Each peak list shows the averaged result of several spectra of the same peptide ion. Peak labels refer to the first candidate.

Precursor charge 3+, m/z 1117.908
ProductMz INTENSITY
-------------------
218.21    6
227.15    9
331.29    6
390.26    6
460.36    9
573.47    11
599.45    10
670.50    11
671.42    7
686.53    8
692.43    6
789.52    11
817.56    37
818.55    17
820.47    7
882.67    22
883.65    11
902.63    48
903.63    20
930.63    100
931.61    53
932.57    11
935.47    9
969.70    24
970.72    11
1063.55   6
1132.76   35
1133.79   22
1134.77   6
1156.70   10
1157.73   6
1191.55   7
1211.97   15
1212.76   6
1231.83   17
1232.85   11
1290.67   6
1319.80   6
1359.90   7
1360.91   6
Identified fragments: {"218.21": "y2", "331.29": "y3", "460.36": "y4", "573.47": "y5", "599.45": "b5", "670.50": "b6", "686.53": "y6", "789.52": "a7", "817.56": "b7", "818.55": "b7 M+1", "882.67": "y8", "883.65": "y8 M+1", "902.63": "a8", "930.63": "b8", "931.61": "b8 M+1", "969.70": "y9", "970.72": "y9 M+1", "1132.76": "y10", "1133.79": "y10 M+1", "1156.70": "b10", "1157.73": "b10 M+1", "1211.97": "y21(2+)", "1231.83": "y11", "1232.85": "y11 M+1", "1319.80": "b11", "1359.90": "y12", "1360.91": "y12 M+1"}
ID: REEAIAFIPEYSSQQDQQVYSPVILELAK
Confidence in the match: 99%
Chemical formula: C151H235N37O49
Calculated monoisotopic mass: 3350.7034 Da
Intensity explained: 83%
Protein match: Tau-cadinol synthase (TPS7, Q5GJ59)
Residues the ladder does not order: R1-I5, P9-E10, S12-Q17, P22-V23, A28-K29

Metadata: Sample source (organism): Zea mays. Fragmented by HCD. Fragment masses are of low resolution, good to about 0.5 m/z.